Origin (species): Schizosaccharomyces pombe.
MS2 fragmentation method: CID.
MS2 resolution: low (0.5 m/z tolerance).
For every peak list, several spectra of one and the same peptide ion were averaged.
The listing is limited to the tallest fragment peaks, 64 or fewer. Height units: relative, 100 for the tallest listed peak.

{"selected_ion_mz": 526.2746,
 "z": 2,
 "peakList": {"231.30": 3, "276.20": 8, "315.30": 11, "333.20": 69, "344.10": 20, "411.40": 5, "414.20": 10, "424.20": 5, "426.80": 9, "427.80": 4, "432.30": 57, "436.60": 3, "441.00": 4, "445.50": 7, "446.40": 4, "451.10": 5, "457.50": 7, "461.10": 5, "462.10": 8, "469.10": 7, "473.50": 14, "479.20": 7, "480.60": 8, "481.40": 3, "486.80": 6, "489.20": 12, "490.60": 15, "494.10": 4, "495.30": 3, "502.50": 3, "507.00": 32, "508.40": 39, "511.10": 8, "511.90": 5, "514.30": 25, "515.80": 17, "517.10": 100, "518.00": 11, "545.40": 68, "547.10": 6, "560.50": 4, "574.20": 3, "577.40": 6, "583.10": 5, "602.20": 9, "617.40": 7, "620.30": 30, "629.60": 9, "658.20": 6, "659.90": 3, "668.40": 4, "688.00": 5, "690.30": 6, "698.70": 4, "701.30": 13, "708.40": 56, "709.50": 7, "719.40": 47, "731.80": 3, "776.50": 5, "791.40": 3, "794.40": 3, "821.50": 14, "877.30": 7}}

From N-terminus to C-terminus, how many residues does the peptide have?
It contains 9 residues.

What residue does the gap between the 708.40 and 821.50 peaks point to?
Between the peaks lies a gap of 113.10, matching leucine or isoleucine (L/I), for which the residue mass is 113.08.

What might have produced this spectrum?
{"DDLYLVGTR": 0.99}

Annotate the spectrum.
276.20 (y2); 333.20 (y3); 344.10 (b3); 414.20 (y4-H2O); 432.30 (y4); 479.20 (a4); 489.20 (b4-H2O); 517.10 (precursor-H2O 2+); 545.40 (y5); 602.20 (b5-H2O); 620.30 (b5); 701.30 (b6-H2O); 708.40 (y6); 709.50 (y6 iso1); 719.40 (b6); 776.50 (b7); 821.50 (y7)

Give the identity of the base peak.
m/z 517.10 is assigned as precursor-H2O 2+, that is, the whole peptide after loss of water.

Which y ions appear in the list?
y2, y3, y4, y5, y6 and y7.

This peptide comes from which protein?
ERAD-associated E3 ubiquitin-protein ligase doa10 (doa10, O60103), residues 1216 to 1224.